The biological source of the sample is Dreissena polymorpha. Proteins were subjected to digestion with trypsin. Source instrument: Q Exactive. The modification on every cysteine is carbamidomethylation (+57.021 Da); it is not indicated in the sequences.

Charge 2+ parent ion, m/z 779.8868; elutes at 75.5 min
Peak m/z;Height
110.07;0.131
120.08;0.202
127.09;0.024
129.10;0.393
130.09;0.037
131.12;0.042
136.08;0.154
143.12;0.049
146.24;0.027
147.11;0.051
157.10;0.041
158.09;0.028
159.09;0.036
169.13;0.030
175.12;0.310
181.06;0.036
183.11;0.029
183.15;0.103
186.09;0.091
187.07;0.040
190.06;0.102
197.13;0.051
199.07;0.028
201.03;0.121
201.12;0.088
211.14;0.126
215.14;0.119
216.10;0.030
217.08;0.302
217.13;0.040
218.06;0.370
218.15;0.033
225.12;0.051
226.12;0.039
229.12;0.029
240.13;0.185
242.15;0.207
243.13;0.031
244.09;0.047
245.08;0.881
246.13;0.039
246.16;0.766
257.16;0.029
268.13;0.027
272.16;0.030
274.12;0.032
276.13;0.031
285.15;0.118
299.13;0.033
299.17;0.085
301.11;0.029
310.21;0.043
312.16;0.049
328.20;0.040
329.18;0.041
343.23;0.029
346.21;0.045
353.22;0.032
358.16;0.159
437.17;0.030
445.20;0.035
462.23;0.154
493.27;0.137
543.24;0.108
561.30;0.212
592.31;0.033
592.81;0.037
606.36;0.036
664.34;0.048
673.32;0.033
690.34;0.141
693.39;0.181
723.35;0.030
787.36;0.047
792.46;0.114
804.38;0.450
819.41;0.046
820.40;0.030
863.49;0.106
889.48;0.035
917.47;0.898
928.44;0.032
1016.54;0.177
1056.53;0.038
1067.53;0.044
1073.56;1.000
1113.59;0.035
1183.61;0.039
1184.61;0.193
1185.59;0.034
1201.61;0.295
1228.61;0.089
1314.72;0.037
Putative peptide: DEIQGVLNEVTDAR
Probability: 0.99
Mods: none | Chemical formula: C64H107N19O26 | Mass error: -2.8 ppm | Measured neutral mass: 1557.759 Da | Stretches of unproven order: D1-E2, T11-D12
Fragment matches: 129.10 -> int(GV-CO), 157.10 -> int(GV), 158.09 -> y1-NH3, 175.12 -> y1, 183.11 -> int(VT-H2O), 186.09 -> int(QG), 187.07 -> int(DA), 201.12 -> int(VT), 215.14 -> int(EI-CO), 216.10 -> int(NE-CO), 217.08 -> a2, 225.12 -> int(EI-H2O), 229.12 -> int(EV), 242.15 -> int(IQ), 243.13 -> int(EI), 244.09 -> int(NE), 245.08 -> b2, 246.16 -> y2, 285.15 -> int(QGV), 299.17 -> int(IQG), 358.16 -> b3, 445.20 -> y4-NH3, 462.23 -> y4, 543.24 -> b5, 561.30 -> y5, 592.31 -> y11-H2O++, 592.81 -> y11-H2O++ isotope, 673.32 -> y6-NH3, 690.34 -> y6, 787.36 -> y7-NH3, 804.38 -> y7, 917.47 -> y8, 1016.54 -> y9, 1056.53 -> y10-NH3, 1073.56 -> y10, 1183.61 -> y11-H2O, 1201.61 -> y11